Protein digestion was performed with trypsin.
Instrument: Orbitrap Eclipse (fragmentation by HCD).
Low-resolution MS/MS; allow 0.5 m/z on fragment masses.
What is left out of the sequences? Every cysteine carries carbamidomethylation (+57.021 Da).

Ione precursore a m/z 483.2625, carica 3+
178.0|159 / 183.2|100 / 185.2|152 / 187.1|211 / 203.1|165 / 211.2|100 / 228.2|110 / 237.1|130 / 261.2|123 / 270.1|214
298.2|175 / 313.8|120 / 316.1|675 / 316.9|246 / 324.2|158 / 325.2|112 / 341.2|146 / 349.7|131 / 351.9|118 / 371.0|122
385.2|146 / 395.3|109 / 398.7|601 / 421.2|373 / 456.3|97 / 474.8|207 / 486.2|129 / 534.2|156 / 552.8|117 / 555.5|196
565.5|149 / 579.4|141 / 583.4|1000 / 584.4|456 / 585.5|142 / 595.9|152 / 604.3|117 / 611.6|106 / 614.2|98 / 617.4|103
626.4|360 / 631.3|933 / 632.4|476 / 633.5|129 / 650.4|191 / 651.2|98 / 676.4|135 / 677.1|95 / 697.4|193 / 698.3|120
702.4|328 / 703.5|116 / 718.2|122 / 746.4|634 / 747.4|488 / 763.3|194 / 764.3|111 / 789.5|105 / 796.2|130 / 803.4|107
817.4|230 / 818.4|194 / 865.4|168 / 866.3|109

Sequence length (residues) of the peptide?
Peptide length = 12 residues.

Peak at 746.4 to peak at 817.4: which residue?
The match is alanine (A): gap 71.0, residue mass 71.0.

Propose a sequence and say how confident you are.
REVVVYAPLCNK (prob. 99%)

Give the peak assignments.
{"y2": 261.2, "y3": 421.2, "y4": 534.2, "y5": 631.3, "y5 2+": 316.1, "y6": 702.4, "y6 2+": 351.9, "y7": 865.4, "b3": 385.2, "b5": 583.4, "b6": 746.4, "b7": 817.4, "a4": 456.3, "b5 isotope": 584.4, "y5 isotope": 632.4, "y6 isotope": 703.5, "y7 isotope": 866.3}

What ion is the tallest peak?
That peak, m/z 583.4, is b5: the first 5 residues (REVVV), charge 1+.

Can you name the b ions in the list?
b3, b5, b6 and b7.

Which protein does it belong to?
Lymphocyte-specific helicase (Hells, Q60848), residues 447 to 458.